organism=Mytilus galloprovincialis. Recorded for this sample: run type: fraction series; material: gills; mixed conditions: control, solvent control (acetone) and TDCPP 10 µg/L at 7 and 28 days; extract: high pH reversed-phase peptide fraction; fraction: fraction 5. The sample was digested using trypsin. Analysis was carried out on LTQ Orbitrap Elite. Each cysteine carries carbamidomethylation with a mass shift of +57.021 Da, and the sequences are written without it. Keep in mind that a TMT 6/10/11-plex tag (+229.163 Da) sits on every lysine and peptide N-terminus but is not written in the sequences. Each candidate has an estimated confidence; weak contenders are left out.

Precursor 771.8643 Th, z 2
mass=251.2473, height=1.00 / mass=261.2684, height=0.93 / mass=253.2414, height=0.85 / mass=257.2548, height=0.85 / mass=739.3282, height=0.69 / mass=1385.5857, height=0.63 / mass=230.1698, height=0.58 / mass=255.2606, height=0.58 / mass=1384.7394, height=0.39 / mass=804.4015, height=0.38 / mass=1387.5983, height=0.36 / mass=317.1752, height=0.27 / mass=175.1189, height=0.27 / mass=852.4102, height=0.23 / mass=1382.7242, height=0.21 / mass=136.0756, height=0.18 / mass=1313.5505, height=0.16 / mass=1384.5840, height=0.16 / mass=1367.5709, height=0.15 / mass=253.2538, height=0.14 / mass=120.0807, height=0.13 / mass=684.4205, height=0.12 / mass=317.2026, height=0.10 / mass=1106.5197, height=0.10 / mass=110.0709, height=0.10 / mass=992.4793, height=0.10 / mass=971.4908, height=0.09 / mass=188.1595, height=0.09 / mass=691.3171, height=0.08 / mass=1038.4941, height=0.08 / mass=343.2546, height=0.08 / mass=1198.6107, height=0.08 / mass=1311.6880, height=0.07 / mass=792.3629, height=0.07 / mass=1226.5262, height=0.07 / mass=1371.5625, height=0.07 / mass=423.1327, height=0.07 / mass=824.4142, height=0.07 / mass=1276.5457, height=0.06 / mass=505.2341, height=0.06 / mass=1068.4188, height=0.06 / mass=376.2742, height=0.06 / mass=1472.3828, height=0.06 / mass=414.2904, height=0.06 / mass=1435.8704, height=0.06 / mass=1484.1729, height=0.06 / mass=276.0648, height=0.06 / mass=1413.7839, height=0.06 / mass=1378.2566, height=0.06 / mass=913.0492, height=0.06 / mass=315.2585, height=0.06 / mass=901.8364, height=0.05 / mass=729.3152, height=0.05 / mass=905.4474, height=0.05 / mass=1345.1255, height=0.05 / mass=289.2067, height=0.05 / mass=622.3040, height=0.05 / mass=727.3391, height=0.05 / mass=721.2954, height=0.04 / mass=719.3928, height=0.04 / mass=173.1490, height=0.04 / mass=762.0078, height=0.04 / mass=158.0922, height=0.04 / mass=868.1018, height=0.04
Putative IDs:
* SFCDLWSNER	99%
Precursor mass error: +0.3 ppm; Neutral mass: 1541.714 Da; Order taken from the database: F2-D4, S7-E9
Fragment ions: imm F = 120.0807 | y1-17 = 158.0922 | y1 = 175.1189 | tag ion = 230.1698 | a1 = 289.2067 | b1 = 317.2026 | y4 = 505.2341 | y5 = 691.3171 | b4 = 739.3282 | y6 = 804.4015 | a5 = 824.4142 | b5 = 852.4102 | b6 = 1038.4941 | y9 = 1226.5262